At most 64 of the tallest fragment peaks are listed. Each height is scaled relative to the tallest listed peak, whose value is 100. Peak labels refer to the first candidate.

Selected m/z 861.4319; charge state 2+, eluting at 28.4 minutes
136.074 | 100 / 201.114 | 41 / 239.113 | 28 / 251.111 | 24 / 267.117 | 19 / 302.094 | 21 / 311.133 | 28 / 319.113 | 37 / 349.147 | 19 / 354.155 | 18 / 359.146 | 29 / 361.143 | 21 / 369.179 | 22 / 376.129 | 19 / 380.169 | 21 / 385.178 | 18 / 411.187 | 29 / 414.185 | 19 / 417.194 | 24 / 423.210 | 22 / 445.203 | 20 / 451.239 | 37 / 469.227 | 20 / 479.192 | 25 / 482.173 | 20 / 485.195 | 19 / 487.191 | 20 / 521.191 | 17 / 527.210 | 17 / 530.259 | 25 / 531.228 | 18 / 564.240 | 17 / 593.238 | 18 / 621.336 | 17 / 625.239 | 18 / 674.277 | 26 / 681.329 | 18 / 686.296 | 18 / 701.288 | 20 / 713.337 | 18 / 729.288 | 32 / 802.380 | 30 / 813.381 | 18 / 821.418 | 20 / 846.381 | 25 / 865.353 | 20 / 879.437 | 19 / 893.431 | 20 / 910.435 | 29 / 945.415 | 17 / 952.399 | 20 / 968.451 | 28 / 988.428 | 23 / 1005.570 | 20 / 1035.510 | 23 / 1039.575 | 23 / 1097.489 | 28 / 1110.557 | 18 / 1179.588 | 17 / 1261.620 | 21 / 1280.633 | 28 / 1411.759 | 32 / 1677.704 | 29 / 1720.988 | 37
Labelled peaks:
mz,ion
311.133,y2 +YE
417.194,b4
821.418,b8
968.451,b9 +F
1110.557,b11 +AA
1411.759,b14 +STL
1179.588,b12-H2O
1280.633,b13-H2O
136.074,immonium Y
Plausible peptides:
- TVDTPHGIFAASTLYE (0.90)
Monoisotopic mass: 1720.8308 Da; Precursor error: +10.7 ppm; Explained intensity: 19%; Cleavages seen: 5 of 15; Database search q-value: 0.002; Organism: Homo sapiens; Observed mass: 1720.849 Da; Order not fixed by the main ion series: T1-T4, P5-I8, S12-L14, Y15-E16

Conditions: The sample was obtained from Homo sapiens. Undigested sample; no protease applied. Instrument of acquisition: TripleTOF 5600.